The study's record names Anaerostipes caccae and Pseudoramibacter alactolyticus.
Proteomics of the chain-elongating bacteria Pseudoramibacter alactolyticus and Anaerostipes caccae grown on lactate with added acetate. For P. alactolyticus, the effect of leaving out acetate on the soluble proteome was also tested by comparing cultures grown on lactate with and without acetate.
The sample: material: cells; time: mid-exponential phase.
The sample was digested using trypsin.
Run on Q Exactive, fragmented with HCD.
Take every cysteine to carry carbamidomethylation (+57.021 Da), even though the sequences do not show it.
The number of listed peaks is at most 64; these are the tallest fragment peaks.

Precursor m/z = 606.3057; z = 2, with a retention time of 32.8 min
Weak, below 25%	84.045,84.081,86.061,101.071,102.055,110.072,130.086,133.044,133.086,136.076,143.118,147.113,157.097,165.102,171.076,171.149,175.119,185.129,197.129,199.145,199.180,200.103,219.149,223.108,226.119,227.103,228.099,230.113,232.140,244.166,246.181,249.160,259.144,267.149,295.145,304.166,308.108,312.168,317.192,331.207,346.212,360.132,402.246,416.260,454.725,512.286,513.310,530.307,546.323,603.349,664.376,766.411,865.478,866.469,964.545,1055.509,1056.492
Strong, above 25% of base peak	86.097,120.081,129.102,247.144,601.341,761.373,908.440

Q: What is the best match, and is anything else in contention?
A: GVFFCAQAVGR
How sure: 99%

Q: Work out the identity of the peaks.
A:
ion	m/z
imm F	120.08
y7	761.37
y8	908.44
a2	129.10
y6	601.34
int(FF-CO)	267.15
y9	1055.51
b3	304.17
y5	530.31
y2	232.14
y4	402.25
b2	157.10
y1	175.12
int(FF)	295.15
y3	331.21
int(CAQ)	360.13
imm C(cam)	133.04
int(FC)	308.11
imm Q-NH3	84.05
imm Q	101.07
y8²⁺	454.73
int(AQ)	200.10
Another precursor seems to contribute: VFVVYGGGSVVK/2 at m/z 605.85, with y1 147.11, y2 246.18, b2 247.14, b3 346.21, y6 546.32, y7 603.35, y8 766.41, y9 865.48, y10 964.55